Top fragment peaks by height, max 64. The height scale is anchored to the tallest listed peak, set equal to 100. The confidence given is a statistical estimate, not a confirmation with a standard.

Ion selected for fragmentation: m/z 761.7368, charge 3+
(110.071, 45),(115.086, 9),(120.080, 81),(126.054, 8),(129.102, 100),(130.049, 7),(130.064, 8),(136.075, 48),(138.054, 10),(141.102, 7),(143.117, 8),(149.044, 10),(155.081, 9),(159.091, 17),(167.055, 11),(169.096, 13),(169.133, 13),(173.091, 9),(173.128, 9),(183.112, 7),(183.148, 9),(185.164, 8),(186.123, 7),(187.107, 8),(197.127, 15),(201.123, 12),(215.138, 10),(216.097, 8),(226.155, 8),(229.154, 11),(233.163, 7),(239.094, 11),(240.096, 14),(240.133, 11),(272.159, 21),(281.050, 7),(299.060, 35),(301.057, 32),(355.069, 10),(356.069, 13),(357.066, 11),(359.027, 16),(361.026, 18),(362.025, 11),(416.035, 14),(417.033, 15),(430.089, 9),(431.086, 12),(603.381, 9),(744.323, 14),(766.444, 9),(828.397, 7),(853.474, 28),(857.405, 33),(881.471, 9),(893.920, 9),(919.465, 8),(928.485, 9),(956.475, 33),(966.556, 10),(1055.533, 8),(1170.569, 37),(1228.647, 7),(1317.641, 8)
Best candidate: [Acetyl]-SQSNRELVVDFLSYKLSQK (99%)
Explained intensity: 45%
Backbone bonds with an ion: 10 of 18
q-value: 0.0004
Protein match: Bcl-2-like protein 1 (BCL2L1, Q07817)
Taxon: Homo sapiens
Measured neutral mass: 2282.189 Da
Annotated peaks:
  603.381 y5
  766.444 y6
  853.474 y7
  966.556 y8
  1228.647 y10
  130.049 b1
  744.323 b6
  857.405 b7
  956.475 b8
  1055.533 b9
  1170.569 b10
  1317.641 b11
  129.102 y1-H2O
  173.091 y3-NH3++
  240.096 b2-H2O
  928.485 a8
  120.080 imm(F)
  136.075 imm(Y)

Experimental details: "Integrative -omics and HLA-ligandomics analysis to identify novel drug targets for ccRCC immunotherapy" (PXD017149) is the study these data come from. The sample was taken from Homo sapiens. Which protease was used? None; the peptides were measured undigested. Instrument used: LTQ Orbitrap. Fragmentation used: HCD.